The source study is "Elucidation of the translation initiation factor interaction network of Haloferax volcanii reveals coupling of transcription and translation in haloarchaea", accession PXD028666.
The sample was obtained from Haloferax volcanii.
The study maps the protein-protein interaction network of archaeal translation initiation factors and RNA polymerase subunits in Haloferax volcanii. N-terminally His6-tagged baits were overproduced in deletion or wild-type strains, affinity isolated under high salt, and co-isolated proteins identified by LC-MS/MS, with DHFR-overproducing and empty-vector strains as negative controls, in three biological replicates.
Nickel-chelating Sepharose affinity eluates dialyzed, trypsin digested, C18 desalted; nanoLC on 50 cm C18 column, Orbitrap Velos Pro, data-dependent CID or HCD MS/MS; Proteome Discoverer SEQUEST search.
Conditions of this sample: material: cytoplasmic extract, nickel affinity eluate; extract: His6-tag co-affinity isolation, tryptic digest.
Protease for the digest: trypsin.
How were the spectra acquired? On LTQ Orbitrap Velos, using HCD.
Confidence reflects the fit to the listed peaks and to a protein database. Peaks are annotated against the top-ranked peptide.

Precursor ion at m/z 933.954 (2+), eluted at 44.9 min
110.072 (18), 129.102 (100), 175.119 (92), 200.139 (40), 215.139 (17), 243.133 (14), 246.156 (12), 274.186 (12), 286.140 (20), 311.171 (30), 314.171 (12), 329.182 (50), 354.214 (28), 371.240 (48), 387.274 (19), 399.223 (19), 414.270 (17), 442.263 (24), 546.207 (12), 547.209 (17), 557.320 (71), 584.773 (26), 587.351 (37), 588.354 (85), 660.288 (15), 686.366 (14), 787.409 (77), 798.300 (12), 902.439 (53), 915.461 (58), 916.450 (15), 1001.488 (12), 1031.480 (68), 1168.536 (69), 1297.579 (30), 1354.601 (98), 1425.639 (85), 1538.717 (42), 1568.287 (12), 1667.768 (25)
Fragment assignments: {"110.07": "H immonium", "175.12": "y1", "200.14": "b2", "215.14": "int. EL-CO", "243.13": "int. EL", "274.19": "y2", "311.17": "b3-H2O", "314.17": "int. ELA", "329.18": "b3", "354.21": "y3-NH3", "371.24": "y3", "414.27": "a4", "442.26": "b4", "557.32": "y4", "584.77": "y9²⁺", "686.37": "y5", "787.41": "y6", "902.44": "y7", "1031.48": "y8", "1168.54": "y9", "1297.58": "y10", "1354.60": "y11", "1425.64": "y12", "1538.72": "y13", "1667.77": "y14"}
Suggested sequence: AKELAGEHEDTEWPVR (confidence 99%)
Theoretical neutral mass: 1865.8908 Da | Matched intensity: 70% | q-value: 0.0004 | Protein: DNA repair and recombination protein RadA (radA, Q48328) | Position in protein: 211-226 | Measured neutral mass: 1865.893 Da | Residues whose order the peaks leave open: A1-K2